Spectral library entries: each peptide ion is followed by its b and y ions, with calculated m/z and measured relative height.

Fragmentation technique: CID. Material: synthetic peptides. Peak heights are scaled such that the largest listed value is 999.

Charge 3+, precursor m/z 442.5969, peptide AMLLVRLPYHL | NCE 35
203.085	120	b2
316.169	40	b3
342.715	40	b6^2+
399.257	40	b7^2+
399.735	50	y6^2+
429.253	40	b4
449.269	60	y7^2+
505.811	320	y8^2+
529.277	40	y4
562.353	999	y9^2+
597.844	10	b10^2+
627.873	90	y10^2+
642.361	10	y5

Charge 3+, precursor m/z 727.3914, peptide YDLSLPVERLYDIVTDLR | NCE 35
279.098	50	b2
288.203	60	y2
392.182	30	b3
403.230	20	y3
416.232	10	y7^2+
479.214	20	b4
504.278	70	y4
537.285	10	b9^2+
554.306	10	y9^2+
592.298	120	b5
593.827	50	b10^2+
603.346	90	y5
632.356	30	y10^2+
675.359	50	b11^2+
689.350	20	b6
696.878	30	y11^2+
716.430	60	y6
732.872	10	b12^2+
789.414	40	b13^2+
794.938	999	y13^2+
831.457	70	y7
838.948	20	b14^2+
851.480	170	y14^2+
889.472	20	b15^2+
894.996	320	y15^2+
946.986	50	b16^2+
951.538	270	y16^2+
994.520	20	y8
1009.052	40	y17^2+

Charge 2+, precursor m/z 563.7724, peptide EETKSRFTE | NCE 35
244.621	30	b4^2+
249.108	110	y2
259.092	60	b2
360.140	20	b3
366.188	20	b6^2+
384.206	60	y6^2+
396.177	40	y3
434.730	999	y7^2+
439.722	20	b7^2+
488.235	20	b4
490.246	410	b8^2+
499.251	210	y8^2+
552.278	90	y4
575.267	20	b5
639.310	649	y5
731.368	60	b6
767.405	130	y6
868.452	210	y7
878.437	60	b7
979.484	10	b8

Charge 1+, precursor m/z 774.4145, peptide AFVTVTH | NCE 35
257.124	739	y2
318.181	180	b3
356.193	460	y3
419.229	400	b4
457.241	999	y4
518.297	260	b5
556.309	639	y5
619.345	939	b6
703.377	80	y6

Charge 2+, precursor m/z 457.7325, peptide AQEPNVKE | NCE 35
148.060	60	y1
200.103	450	b2
276.155	240	y2
293.663	10	y5^2+
329.146	380	b3
358.185	10	y6^2+
375.224	30	y3
384.206	40	b7^2+
422.214	110	y7^2+
426.198	50	b4
540.241	20	b5
586.320	709	y5
639.310	270	b6
715.362	999	y6
767.405	120	b7

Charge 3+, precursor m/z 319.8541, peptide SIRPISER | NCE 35
175.119	50	y1
196.100	30	y3^2+
201.123	130	b2
284.184	60	b5^2+
301.169	40	y5^2+
304.162	50	y2
327.700	20	b6^2+
357.224	20	b3
379.219	999	y6^2+
391.194	180	y3
392.222	50	b7^2+
435.761	100	y7^2+
454.277	20	b4
567.361	10	b5